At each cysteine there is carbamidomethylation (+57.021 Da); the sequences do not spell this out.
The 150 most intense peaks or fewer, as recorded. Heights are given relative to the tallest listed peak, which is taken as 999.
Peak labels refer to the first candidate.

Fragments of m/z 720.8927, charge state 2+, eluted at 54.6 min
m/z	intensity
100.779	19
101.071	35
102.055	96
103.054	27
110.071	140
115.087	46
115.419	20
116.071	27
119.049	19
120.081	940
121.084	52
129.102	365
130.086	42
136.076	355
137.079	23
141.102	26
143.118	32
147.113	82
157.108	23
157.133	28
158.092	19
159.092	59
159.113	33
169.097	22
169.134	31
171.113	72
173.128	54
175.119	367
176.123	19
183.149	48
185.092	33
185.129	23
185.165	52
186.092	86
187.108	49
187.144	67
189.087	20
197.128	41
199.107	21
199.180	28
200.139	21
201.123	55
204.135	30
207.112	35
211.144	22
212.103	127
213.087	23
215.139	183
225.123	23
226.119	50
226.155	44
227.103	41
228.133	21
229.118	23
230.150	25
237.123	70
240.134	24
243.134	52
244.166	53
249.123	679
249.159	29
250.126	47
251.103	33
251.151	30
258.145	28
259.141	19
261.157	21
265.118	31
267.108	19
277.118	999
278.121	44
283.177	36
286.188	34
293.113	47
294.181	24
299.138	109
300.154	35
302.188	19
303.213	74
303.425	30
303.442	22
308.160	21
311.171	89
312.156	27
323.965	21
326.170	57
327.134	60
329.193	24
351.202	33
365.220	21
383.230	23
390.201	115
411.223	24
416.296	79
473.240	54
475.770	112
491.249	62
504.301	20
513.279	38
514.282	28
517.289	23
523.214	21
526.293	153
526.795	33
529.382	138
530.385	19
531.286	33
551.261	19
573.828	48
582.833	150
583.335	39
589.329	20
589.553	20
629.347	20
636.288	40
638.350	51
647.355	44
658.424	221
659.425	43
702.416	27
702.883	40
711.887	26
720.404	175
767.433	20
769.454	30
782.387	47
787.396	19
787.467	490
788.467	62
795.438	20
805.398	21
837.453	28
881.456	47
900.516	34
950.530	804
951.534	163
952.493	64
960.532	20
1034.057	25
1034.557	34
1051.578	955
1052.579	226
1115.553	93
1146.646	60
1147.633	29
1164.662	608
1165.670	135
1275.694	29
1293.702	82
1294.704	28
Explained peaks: imm. E at 102.06; imm. F at 120.08; imm. F isotope at 121.08; imm. Y at 136.08; imm. Y isotope at 137.08; y1-H2O+ at 157.11; y1-NH3+ at 158.09; y1+ at 175.12; y1+ isotope at 176.12; internal LT-CO at 187.14; internal LT-H2O at 197.13; internal LT at 215.14; internal EL-H2O at 225.12; internal TY-CO at 237.12; internal EL at 243.13; a2+ at 249.12; a2+ isotope at 250.13; internal TY at 265.12; b2+ at 277.12; b2+ isotope at 278.12; y2-NH3+ at 286.19; internal YE at 293.11; y2+ at 303.21; b3+ at 390.20; y3+ at 416.30; b4-H2O+ at 473.24; y7++ at 475.77; b4+ at 491.25; y8-H2O++ at 517.29; y8++ at 526.29; y8++ isotope at 526.80; y4+ at 529.38; y4+ isotope at 530.39; y9-H2O++ at 573.83; y9++ at 582.83; y9++ isotope at 583.34; y10-H2O++ at 638.35; y10++ at 647.36; y5+ at 658.42; y5+ isotope at 659.43; precursor-H2O++ at 711.89; y6-H2O+ at 769.45; y6+ at 787.47; y6+ isotope at 788.47; y7+ at 950.53; y7+ isotope at 951.53; y8-NH3+ at 1034.56; y8+ at 1051.58; y8+ isotope at 1052.58; y9-H2O+ at 1146.65; y9-NH3+ at 1147.63; y9+ at 1164.66; y9+ isotope at 1165.67; y10-H2O+ at 1275.69; y10+ at 1293.70; y10+ isotope at 1294.70
Best match: FELTYEELLKR (prob. 99%)
Elemental formula: C67H105N15O20; Intensity explained: 71%; Bonds covered: 10 of 10; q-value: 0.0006; Cleavage: one end was not made by the enzyme; Order not shown by the fragments: none

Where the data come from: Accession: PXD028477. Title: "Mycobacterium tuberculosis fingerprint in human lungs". Species in the dataset: Homo sapiens and Mycobacterium tuberculosis H37Rv. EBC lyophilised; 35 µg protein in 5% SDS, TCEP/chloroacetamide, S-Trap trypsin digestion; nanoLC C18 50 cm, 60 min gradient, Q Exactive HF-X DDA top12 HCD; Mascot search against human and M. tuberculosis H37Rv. Digestion was done with trypsin. Source instrument: Q Exactive HF-X.